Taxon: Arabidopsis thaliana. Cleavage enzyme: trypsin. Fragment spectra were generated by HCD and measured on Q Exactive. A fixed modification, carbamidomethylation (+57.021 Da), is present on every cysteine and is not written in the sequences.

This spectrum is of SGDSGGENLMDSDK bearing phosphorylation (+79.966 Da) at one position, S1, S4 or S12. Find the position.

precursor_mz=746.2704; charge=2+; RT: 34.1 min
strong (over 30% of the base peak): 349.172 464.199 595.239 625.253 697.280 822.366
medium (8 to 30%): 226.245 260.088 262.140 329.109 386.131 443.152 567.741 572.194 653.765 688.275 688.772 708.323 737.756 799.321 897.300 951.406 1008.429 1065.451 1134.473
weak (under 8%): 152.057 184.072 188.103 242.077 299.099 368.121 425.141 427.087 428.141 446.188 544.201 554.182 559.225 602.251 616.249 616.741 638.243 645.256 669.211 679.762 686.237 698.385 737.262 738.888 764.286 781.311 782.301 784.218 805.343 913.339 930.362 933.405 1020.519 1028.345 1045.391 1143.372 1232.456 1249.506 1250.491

The ion evidence from b3 at 260.088 and y11 at 1232.456 matches a modified S4 and not a modification on S1. The modification must be on S4, not on S12, to fit y3 at 349.172, y4 at 464.199 and y5 at 595.239. The site is S4, that is, SGDS(ph)GGENLMDSDK.

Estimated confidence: very strong
Identified fragments: 262.140 y2, 349.172 y3, 464.199 y4, 595.239 y5, 708.323 y6, 822.366 y7, 951.406 y8, 1008.429 y9, 1065.451 y10, 1232.456 y11, 260.088 b3, 427.087 b4, 784.218 b8, 897.300 b9, 1028.345 b10, 1143.372 b11, 446.188 y4-H2O, 805.343 y7-NH3, 933.405 y8-H2O, 1134.473 y11-H3PO4, 567.741 y11-H3PO4^2, 1249.506 y12-H3PO4, 625.253 y12-H3PO4^2, 653.765 y13-H3PO4^2, 242.077 b3-H2O, 329.109 b4-H3PO4, 386.131 b5-H3PO4, 443.152 b6-H3PO4, 572.194 b7-H3PO4, 686.237 b8-H3PO4, 799.321 b9-H3PO4, 930.362 b10-H3PO4, 1045.391 b11-H3PO4, 697.280 precursor-H3PO4^2, 737.262 precursor-H2O^2, 737.756 precursor-NH3^2